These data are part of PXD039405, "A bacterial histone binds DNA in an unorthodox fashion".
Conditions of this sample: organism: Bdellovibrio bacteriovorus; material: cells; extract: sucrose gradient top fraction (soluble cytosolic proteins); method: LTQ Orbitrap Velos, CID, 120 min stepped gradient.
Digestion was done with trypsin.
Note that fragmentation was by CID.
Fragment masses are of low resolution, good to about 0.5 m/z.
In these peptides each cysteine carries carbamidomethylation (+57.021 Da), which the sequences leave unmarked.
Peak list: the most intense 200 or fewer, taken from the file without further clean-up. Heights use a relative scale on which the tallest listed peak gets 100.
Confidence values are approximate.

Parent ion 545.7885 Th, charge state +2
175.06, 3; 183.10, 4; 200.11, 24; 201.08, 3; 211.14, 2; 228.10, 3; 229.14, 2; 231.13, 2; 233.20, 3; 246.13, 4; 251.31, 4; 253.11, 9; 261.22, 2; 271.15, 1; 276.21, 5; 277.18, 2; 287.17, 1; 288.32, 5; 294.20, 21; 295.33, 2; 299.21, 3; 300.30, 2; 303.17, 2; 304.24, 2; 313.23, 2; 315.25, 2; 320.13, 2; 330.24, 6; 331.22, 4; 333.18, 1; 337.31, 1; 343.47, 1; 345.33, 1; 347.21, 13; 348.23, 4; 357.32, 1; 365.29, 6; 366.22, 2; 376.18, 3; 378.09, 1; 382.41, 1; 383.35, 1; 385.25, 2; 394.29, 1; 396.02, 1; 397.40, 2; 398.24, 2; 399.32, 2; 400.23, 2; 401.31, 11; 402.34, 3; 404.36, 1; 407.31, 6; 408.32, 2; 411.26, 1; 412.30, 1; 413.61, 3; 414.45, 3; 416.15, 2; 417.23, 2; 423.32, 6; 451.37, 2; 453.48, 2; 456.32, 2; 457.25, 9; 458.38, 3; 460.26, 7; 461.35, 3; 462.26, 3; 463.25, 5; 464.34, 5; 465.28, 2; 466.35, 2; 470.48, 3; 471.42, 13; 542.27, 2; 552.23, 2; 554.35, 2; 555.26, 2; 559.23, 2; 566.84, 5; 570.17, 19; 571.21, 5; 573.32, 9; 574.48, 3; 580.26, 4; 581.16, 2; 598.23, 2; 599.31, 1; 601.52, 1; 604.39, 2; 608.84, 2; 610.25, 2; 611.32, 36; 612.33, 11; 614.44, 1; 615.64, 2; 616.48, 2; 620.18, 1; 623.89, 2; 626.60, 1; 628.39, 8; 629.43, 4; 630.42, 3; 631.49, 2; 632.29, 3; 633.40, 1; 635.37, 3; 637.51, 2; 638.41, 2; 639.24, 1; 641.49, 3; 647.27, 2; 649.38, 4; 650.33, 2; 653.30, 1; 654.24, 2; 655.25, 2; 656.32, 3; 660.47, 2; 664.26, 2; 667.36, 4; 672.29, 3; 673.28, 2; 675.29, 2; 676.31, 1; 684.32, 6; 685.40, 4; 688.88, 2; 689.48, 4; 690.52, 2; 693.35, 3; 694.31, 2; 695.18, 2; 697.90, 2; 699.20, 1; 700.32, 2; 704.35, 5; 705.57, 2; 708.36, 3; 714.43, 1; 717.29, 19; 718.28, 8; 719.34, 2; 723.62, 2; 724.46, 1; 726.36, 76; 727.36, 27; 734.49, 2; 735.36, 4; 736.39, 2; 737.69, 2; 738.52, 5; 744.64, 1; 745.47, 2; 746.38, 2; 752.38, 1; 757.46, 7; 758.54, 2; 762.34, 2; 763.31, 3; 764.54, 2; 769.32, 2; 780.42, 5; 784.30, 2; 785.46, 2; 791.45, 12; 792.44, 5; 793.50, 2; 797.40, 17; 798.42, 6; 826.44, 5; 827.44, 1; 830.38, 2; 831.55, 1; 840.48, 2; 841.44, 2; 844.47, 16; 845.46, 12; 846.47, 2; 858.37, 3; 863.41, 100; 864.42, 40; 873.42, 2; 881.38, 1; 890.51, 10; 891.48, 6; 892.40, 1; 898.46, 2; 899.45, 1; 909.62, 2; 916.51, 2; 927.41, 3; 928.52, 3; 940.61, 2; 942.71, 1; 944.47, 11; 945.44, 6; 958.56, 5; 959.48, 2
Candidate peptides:
#1 NIHDGFIFK, probability 99%
PTMs: none; Calculated mass: 1089.5607 Da; Mass error: +1.6 ppm; Bond coverage: 6 of 8; Neutral mass: 1089.562 Da; Residues the ladder does not order: N1-I2, G5-F6
Assigned peaks: 200.11 [a(2)], 228.10 [b(2)], 276.21 [y(2)-H2O], 294.20 [y(2)], 347.21 [b(3)-H2O], 365.29 [b(3)], 366.22 [b(3) isotope], 407.31 [y(3)], 408.32 [y(3) isotope], 611.32 [y(5)], 612.33 [y(5) isotope], 684.32 [b(6)], 685.40 [b(6) isotope], 708.36 [y(6)-H2O], 726.36 [y(6)], 727.36 [y(6) isotope], 797.40 [b(7)], 798.42 [b(7) isotope], 863.41 [y(7)], 864.42 [y(7) isotope], 927.41 [b(8)-NH3], 928.52 [b(8)-NH3 isotope], 944.47 [b(8)], 945.44 [b(8) isotope]